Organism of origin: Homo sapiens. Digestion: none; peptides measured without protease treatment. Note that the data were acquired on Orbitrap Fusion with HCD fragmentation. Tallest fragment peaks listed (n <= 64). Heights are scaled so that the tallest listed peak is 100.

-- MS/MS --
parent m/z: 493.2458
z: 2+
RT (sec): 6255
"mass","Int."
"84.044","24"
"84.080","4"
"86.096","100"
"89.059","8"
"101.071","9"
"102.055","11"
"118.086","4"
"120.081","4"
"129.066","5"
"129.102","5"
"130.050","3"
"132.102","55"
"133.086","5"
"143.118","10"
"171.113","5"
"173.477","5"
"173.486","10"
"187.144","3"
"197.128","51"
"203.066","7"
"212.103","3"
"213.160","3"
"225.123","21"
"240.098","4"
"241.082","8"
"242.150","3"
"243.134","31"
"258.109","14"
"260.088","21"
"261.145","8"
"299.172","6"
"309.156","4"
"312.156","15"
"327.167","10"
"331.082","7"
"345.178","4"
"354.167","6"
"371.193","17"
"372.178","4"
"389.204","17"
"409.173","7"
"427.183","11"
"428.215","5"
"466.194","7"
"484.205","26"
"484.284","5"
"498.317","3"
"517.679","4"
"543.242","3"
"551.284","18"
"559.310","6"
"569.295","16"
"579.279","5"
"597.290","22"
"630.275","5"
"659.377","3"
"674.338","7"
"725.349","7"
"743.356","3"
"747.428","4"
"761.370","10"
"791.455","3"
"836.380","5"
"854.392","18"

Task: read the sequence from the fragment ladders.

Precursor (2+) at m/z 493.2458: neutral mass 984.477 Da.

From the C-terminus, the y series, with water plus one proton (19.018) as its origin:
y1 132.102: +113.084 = L/I
y2 261.145: +129.043 = E
y3 389.204: +128.059 = Q
y5 559.310: +170.106 = perhaps A + V, or G + L/I (order unknown)
y6 674.338: +115.028 = D
y7 761.370: +87.032 = S
Interval from the last y ion to the full peptide (MH+): 224.11 = an unread stretch

b ladder, starting at 1.007 for a proton, read from the N-terminus:
b? 225.123: +224.116 = an unread stretch
b? 312.156: +87.033 = S
b? 427.183: +115.027 = D
b? 484.205: +57.022 = G
b? 597.290: +113.085 = L/I
b? 725.349: +128.059 = Q
b? 854.392: +129.043 = E
(MH+ - H2O) less the final b ion: 113.08 = L/I

The steps fix <224.116>SDGLQEL, where a mass stands for residues that they leave open. Any L could be I.

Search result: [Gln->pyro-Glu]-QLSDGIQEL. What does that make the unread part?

224.116 = [Gln->pyro-Glu]-QL (calculated 224.116)
Whole peptide: calculated 984.476 Da, measured 984.477.

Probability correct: 99%
Fragment ions:
| m/z | ion |
|---|---|
| 84.044 | a1 |
| 86.096 | immonium L/I |
| 101.071 | immonium Q |
| 102.055 | immonium E |
| 132.102 | y1 |
| 143.118 | int(GI-28) |
| 171.113 | int(GI) |
| 197.128 | a2 |
| 203.066 | int(SD) |
| 225.123 | b2 |
| 240.098 | int(QE-18) |
| 242.150 | int(IQ) |
| 243.134 | y2-18 |
| 258.109 | int(QE) |
| 260.088 | int(SDG) |
| 261.145 | y2 |
| 299.172 | int(GIQ) |
| 312.156 | b3 |
| 371.193 | y3-18 |
| 372.178 | y3-17 |
| 389.204 | y3 |
| 409.173 | b4-18 |
| 427.183 | b4 |
| 428.215 | int(GIQE) |
| 466.194 | b5-18 |
| 484.205 | b5 |
| 559.310 | y5 |
| 569.295 | a6 |
| 579.279 | b6-18 |
| 597.290 | b6 |
| 674.338 | y6 |
| 725.349 | b7 |
| 743.356 | y7-18 |
| 761.370 | y7 |
| 836.380 | b8-18 |
| 854.392 | b8 |